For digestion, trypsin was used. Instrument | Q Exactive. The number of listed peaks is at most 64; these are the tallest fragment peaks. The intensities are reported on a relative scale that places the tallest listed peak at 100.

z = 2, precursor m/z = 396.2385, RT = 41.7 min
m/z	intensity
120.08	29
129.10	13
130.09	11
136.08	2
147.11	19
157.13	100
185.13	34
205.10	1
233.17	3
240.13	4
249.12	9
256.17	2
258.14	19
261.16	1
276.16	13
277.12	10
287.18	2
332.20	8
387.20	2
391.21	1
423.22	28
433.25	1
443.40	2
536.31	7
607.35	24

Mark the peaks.
147.11 → y1
276.16 → y2
423.22 → y3
536.31 → y4
607.35 → y5
185.13 → b2
256.17 → b3
129.10 → y1-18
130.09 → y1-17
258.14 → y2-18
157.13 → a2
233.17 → internal IF-28
249.12 → internal FE-28
261.16 → internal IF
277.12 → internal FE
332.20 → internal AIF
120.08 → imm(F)

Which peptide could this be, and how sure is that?
AIAIFEK
Confidence: confident
Not ruled out: none found

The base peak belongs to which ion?
At m/z 157.13: a2, corresponding to the first 2 residues (AI), charge 1+, minus CO.